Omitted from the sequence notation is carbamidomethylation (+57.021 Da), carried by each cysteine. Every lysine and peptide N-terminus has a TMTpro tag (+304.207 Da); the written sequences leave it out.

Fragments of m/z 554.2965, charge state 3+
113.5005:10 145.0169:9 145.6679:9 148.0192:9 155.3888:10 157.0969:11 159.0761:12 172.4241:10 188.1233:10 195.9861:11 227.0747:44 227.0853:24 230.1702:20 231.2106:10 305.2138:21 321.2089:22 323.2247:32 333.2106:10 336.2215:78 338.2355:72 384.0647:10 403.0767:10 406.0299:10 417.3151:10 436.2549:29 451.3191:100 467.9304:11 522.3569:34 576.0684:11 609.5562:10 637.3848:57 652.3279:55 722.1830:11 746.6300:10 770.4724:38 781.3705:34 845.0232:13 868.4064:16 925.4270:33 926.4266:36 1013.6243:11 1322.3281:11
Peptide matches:
#1 MTDESGVDAK | 99%
Monoisotopic mass: 1659.8635 Da
Precursor mass error: +2.5 ppm
Matched intensity: 42%
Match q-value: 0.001
Order not fixed by the main ion series: T2-D3
Fragment assignments: 451.3191 y1 | 637.3848 y3 | 652.3279 b3 | 926.4266 b6 isotope | 781.3705 b4 | 522.3569 y2 | 925.4270 b6 | 436.2549 b1 | 305.2138 tag ion | 868.4064 b5

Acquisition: Proteolysis: trypsin. Measured on Orbitrap Exploris 480. The peak lists were processed by MaxQuant, which moves fragments of known charge to their 1+ m/z.